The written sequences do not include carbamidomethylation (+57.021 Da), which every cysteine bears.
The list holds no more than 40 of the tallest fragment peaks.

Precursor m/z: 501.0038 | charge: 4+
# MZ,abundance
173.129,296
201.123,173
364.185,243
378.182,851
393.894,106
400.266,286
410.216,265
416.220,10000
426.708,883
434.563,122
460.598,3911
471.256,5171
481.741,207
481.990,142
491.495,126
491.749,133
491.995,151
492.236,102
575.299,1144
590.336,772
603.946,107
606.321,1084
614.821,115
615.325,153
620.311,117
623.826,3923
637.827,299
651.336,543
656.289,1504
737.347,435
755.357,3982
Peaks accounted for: 416.220 -> y11³⁺, 575.299 -> y10²⁺, 614.821 -> y11-H2O²⁺, 615.325 -> y11-H2O²⁺ 13C, 623.826 -> y11²⁺, 656.289 -> b7, 737.347 -> b8-H2O, 755.357 -> b8
Plausible peptides:
1. TPTDSPGVPPSANAHHLFR (uncertain)

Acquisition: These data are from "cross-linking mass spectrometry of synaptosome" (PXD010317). Sample origin: Mus musculus. Synaptosomes/microsomes isolated by sucrose-gradient centrifugation, cross-linked with 1 mM DSSO, reduced, alkylated, Lys-C/trypsin digested, SCX fractionated; C18 reversed-phase LC on Orbitrap with CID-MS2-MS3-ETD-MS2 acquisition. Peptides were generated by digestion with trypsin. The peptide ions were fragmented by CID; the mass spectrometer was LTQ Orbitrap Elite.